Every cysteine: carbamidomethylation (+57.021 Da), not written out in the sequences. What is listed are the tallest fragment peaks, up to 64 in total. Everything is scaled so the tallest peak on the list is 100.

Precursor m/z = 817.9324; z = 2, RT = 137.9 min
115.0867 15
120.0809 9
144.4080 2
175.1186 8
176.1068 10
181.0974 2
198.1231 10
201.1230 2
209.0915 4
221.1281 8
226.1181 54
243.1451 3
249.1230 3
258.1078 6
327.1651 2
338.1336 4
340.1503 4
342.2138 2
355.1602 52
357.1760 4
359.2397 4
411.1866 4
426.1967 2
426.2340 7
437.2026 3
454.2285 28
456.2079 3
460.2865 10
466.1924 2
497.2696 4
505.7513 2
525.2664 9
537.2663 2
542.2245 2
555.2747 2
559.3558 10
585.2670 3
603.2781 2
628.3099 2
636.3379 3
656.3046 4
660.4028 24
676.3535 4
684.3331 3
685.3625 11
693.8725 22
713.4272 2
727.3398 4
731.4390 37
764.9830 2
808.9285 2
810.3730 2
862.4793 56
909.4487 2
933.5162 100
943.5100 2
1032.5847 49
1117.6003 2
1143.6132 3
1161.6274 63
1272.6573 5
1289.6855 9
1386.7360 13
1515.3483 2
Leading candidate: FTPQEVAMATVTALR
Confidence: 99%
Modifications: none | Chemical formula: C72H119N19O22S | Matched intensity: 87% | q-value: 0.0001 | Protein match: Fructose-bisphosphate aldolase B (aldob, P53447) | Protein positions: 244-258 | Species: Sparus aurata | Observed mass: 1633.850 Da | Stretches of unproven order: F1-T2, A13-L14
Assigned peaks: 120.0809 [immonium F], 175.1186 [y1], 198.1231 [internal PQ-CO], 201.1230 [internal TV], 221.1281 [a2], 226.1181 [internal PQ], 249.1230 [b2], 258.1078 [internal QE], 327.1651 [internal TPQ], 342.2138 [y3-NH3], 355.1602 [internal PQE], 357.1760 [internal QEV], 359.2397 [y3], 454.2285 [internal PQEV], 456.2079 [internal TPQE], 460.2865 [y4], 525.2664 [internal PQEVA], 559.3558 [y5], 585.2670 [b5-H2O], 603.2781 [b5], 636.3379 [y12-H2O^2], 656.3046 [internal PQEVAM], 660.4028 [y6], 684.3331 [b6-H2O], 685.3625 [y13-NH3^2], 693.8725 [y13^2], 713.4272 [y7-H2O], 731.4390 [y7], 808.9285 [prec-H2O^2], 862.4793 [y8], 933.5162 [y9], 1032.5847 [y10], 1143.6132 [y11-H2O], 1161.6274 [y11], 1272.6573 [y12-NH3], 1289.6855 [y12], 1386.7360 [y13]

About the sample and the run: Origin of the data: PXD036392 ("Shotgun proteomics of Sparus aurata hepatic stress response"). The sample was sourced from Sparus aurata. Conditions of this sample: material: liver; trial: overcrowding; time: 54 days. Digest: trypsin. Note that the instrument was Q Exactive.